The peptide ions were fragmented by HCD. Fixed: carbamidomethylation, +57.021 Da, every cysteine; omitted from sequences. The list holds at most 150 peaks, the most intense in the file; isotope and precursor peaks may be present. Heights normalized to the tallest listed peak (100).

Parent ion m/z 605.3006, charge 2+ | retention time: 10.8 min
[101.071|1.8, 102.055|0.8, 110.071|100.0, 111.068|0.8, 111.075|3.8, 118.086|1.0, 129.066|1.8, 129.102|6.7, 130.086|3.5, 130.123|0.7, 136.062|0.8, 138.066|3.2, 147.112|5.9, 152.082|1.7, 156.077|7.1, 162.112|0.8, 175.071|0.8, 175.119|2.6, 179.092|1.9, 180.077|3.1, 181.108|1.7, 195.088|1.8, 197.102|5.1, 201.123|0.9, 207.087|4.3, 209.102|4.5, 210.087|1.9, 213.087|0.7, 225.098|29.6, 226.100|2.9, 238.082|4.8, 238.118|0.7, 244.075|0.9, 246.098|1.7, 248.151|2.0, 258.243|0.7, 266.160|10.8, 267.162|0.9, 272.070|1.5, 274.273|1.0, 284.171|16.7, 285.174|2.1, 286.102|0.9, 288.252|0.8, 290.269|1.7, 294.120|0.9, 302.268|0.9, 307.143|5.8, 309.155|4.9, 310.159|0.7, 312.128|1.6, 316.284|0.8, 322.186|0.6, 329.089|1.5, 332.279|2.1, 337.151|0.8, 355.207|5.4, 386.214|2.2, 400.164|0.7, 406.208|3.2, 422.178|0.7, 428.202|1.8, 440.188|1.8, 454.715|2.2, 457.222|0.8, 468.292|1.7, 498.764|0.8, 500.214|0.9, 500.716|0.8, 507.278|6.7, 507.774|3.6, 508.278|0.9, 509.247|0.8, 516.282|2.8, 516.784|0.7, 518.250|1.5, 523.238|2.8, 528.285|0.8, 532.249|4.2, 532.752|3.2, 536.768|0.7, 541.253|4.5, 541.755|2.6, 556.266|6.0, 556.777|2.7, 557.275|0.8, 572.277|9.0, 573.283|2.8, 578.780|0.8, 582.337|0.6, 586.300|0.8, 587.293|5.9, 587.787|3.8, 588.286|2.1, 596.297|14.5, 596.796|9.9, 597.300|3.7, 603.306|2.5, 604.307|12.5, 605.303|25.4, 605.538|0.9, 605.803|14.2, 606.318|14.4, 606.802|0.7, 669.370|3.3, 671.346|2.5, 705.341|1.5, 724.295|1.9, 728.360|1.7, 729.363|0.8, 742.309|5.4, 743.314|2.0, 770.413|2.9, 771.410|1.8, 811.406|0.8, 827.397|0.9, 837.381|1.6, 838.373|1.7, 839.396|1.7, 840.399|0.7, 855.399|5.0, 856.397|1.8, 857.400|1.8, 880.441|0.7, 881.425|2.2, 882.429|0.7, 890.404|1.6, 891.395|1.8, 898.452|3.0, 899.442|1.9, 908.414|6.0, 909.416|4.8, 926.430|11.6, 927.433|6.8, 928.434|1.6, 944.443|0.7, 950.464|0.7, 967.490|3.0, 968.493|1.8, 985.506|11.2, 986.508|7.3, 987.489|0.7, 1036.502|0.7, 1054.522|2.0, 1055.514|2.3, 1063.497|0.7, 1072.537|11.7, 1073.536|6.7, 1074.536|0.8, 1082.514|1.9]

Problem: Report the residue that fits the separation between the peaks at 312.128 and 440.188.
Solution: The residue matching the gap of 128.060 is glutamine (Q), residue mass 128.059.

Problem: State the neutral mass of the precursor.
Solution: 1208.587 Da = 2 × (m/z − 1.00728).

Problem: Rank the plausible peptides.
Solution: HSSQTSNLAHK
Confidence: 0.99
Other possibilities: -

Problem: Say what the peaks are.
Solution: immonium Q 101.071; immonium H 110.071; immonium H isotope 111.075; y1-H2O 129.102; y1-NH3 130.086; y1 147.112; internal SS 175.071; internal AH-CO 181.108; a2 197.102; b2-H2O 207.087; internal AH 209.102; b2 225.098; b2 isotope 226.100; y2-H2O 266.160; y2-H2O isotope 267.162; y2 284.171; y2 isotope 285.174; b3-H2O 294.120; b3 312.128; internal LAH 322.186; y3 355.207; b4-H2O 422.178; b8²⁺ 428.202; b4 440.188; b9-H2O²⁺ 454.715; y4 468.292; b10-H2O²⁺ 523.238; b10²⁺ 532.249; b10²⁺ isotope 532.752; y10²⁺ 536.768; y5 582.337; precursor-H2O²⁺ 596.297; precursor-H2O²⁺ isotope 596.796; precursor-H2O²⁺ 2nd isotope 597.300; precursor²⁺ 605.303; precursor²⁺ isotope 605.803; y6 669.370; b7-H2O 724.295; b7 742.309; b7 isotope 743.314; y7 770.413; y7 isotope 771.410; a8 827.397; b8-H2O 837.381; b8-NH3 838.373; b8 855.399; b8 isotope 856.397; b8 2nd isotope 857.400; b9-H2O 908.414; b9-H2O isotope 909.416; b9 926.430; b9 isotope 927.433; b9 2nd isotope 928.434; y9-H2O 967.490; y9-H2O isotope 968.493; y9 985.506; y9 isotope 986.508; y10-H2O 1054.522; y10-NH3 1055.514; b10 1063.497; y10 1072.537; y10 isotope 1073.536; y10 2nd isotope 1074.536

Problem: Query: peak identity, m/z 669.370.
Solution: m/z 669.370 is y6: the last 6 residues (SNLAHK), charge 1+.